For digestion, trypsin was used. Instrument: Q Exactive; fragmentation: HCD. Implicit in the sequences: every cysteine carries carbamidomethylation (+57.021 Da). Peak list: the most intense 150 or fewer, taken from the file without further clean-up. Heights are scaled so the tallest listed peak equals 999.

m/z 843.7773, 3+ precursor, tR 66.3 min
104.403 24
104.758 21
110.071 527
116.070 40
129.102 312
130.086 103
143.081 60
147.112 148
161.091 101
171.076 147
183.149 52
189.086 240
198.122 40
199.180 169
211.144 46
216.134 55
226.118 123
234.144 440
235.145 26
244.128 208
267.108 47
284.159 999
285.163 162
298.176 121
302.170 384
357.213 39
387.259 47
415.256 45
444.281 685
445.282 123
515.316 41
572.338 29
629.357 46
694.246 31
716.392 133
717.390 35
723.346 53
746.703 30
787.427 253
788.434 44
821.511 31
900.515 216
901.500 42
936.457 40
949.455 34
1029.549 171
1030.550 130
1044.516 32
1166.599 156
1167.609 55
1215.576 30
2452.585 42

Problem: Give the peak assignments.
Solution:
y1	147.112
y2	234.144
y4	444.281
y5	515.316
y6	572.338
y7	629.357
y8	716.392
y9	787.427
y10	900.515
y11	1029.549
y12	1166.599
b2	189.086
b3	302.170
b4	415.256
b8	936.457
y1-H2O	129.102
y1-NH3	130.086
y2-H2O	216.134
b2-H2O	171.076
b3-H2O	284.159
a2	161.091
a4	387.259
internal PL-CO	183.149
internal PL	211.144
internal GAP	226.118
internal DK	244.128
internal HE	267.108
internal PLS	298.176
internal IDK	357.213
imm H	110.071
y2 13C	235.145
b3-H2O 13C	285.163
y4 13C	445.282
y8 13C	717.390
y9 13C	788.434
y11 13C	1030.550
y12 13C	1167.609

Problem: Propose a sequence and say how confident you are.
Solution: STLIDKYDLSNLHEIASGGAPLSK
ID confidence: 99%

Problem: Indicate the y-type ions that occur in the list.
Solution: y1, y2, y4, y5, y6, y7, y8, y9, y10, y11 and y12.

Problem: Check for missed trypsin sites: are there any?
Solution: The enzyme failed to cut after K6, giving a count of 1.